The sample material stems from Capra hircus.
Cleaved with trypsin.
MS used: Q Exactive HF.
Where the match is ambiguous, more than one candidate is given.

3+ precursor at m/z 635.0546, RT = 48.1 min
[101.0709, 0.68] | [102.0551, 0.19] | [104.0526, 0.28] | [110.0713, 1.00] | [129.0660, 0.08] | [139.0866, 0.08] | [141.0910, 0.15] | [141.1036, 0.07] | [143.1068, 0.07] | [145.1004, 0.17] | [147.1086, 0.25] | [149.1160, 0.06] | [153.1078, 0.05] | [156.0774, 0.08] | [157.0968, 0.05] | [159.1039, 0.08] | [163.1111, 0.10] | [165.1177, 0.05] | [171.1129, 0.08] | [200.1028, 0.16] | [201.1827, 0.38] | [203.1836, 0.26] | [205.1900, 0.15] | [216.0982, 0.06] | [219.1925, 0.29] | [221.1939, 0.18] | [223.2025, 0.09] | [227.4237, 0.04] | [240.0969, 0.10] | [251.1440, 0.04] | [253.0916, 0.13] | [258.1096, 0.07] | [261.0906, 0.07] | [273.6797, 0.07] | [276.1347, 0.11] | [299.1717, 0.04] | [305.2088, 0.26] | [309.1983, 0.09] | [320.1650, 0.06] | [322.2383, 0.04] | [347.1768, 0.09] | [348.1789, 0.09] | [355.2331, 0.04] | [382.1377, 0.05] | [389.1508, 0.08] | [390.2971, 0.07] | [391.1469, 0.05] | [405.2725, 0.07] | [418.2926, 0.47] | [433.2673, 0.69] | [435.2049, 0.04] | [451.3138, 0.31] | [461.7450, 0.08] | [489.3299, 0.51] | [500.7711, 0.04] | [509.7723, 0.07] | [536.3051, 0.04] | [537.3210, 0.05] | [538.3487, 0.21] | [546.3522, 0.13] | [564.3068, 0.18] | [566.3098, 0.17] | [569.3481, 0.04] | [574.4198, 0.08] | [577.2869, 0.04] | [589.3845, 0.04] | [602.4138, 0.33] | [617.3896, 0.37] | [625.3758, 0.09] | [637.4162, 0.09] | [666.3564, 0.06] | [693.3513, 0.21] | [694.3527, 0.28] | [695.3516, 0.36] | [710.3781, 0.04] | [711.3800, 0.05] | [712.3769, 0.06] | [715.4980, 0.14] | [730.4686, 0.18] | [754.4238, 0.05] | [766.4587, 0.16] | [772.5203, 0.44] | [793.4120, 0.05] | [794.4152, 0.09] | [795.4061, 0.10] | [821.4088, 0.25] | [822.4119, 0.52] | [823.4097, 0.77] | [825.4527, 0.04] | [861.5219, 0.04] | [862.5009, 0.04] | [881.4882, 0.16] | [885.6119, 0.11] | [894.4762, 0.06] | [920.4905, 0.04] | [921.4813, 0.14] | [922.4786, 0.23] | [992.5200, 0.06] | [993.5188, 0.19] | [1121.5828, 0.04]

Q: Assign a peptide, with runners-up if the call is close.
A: [+304.2054]-LAILGIHN[+0.9840]EVSK[+304.2054], near certain, 99%

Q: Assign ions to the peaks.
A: {"110.0713": "immonium H", "489.3299": "b2", "418.2926": "b1", "772.5203": "b5", "602.4138": "b3", "451.3138": "y1", "305.2088": "whole tag", "538.3487": "y2", "102.0551": "immonium E", "566.3098": "y7 2+", "881.4882": "y5", "766.4587": "y4", "715.4980": "b4", "885.6119": "b6", "637.4162": "y3", "574.4198": "a3", "509.7723": "y6 2+", "390.2971": "a1", "569.3481": "b8 2+", "500.7711": "y6-H2O 2+", "355.2331": "internal AILG"}

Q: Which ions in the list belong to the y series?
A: y1, y2, y3, y4, y5, y6 and y7.

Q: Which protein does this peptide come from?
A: Actinin alpha 1 (ACTN1, A0A452ETN5), residues 566 to 577; number of other genes with the same peptide: 4.

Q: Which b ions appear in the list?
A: b1, b2, b3, b4, b5, b6 and b8.